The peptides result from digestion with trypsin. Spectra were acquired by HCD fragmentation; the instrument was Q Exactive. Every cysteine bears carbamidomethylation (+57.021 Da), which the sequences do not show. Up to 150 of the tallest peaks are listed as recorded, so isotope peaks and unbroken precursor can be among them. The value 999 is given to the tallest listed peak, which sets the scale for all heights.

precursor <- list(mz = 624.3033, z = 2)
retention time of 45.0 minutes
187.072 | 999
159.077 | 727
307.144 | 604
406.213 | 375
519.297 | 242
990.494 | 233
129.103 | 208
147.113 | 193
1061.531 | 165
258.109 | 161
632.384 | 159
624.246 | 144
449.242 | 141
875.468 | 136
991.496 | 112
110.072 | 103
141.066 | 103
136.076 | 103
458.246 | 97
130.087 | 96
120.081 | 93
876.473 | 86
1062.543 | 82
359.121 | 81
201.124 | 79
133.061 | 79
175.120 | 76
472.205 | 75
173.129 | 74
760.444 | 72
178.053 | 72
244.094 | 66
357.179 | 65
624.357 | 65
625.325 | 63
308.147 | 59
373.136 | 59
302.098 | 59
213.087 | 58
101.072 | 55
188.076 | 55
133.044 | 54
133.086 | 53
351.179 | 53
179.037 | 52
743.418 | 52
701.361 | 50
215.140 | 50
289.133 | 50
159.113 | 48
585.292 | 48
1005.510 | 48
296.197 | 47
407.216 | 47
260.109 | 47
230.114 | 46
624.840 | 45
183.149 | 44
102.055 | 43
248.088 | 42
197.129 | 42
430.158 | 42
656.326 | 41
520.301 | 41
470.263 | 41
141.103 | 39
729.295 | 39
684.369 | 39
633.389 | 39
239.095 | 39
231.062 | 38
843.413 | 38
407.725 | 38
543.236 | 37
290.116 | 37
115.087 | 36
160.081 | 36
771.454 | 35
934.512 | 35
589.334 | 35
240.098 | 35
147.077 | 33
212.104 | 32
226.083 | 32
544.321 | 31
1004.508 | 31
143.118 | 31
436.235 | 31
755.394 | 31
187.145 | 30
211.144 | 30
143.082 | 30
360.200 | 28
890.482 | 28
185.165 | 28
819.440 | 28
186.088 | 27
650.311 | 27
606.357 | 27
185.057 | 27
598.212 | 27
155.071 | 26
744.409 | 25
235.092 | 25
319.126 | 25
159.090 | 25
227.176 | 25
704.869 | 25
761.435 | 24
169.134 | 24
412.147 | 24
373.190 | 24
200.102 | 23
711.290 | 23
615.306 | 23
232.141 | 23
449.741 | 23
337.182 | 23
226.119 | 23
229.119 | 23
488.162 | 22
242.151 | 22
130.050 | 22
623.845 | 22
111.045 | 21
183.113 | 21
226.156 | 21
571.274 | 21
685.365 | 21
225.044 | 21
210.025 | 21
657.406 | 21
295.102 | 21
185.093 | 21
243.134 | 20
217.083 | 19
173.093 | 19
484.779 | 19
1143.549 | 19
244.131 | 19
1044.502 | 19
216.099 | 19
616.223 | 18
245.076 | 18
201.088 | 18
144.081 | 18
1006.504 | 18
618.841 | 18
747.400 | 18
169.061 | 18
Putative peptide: DAADDQLLVCK, 0.99
Cleavages seen: 9 of 10 | Neutral mass: 1246.592 Da
Identified fragments: 187.072 [b2], 159.077 [a2], 307.144 [y2], 406.213 [y3], 519.297 [y4], 990.494 [y8], 129.103 [y1-H2O], 147.113 [y1], 1061.531 [y9], 258.109 [b3], 632.384 [y5], 875.468 [y7], 991.496 [y8 M+1], 130.087 [y1-NH3], 876.473 [y7 M+1], 1062.543 [y9 M+1], 359.121 [int DDQ], 472.205 [int DDQL], 760.444 [y6], 244.094 [int DQ], 357.179 [int DQL], 308.147 [y2 M+1], 373.136 [b4], 302.098 [int ADD], 101.072 [imm Q], 188.076 [b2 M+1], 133.044 [imm C(cam)], 743.418 [y6-NH3], 289.133 [y2-H2O], 407.216 [y3 M+1], 260.109 [int VC], 230.114 [a3], 430.158 [int ADDQ], 520.301 [y4 M+1], 470.263 [int DQLL], 633.389 [y5 M+1], 231.062 [int DD], 290.116 [y2-NH3], 115.087 [int AA-CO], 160.081 [a2 M+1], 143.082 [int AA], 598.212 [b6-H2O], 227.176 [int LL], 373.190 [int LVC], 711.290 [b7-H2O], 488.162 [b5], 242.151 [int QL], 1044.502 [y9-NH3], 216.099 [int DQ-CO], 616.223 [b6], 169.061 [b2-H2O]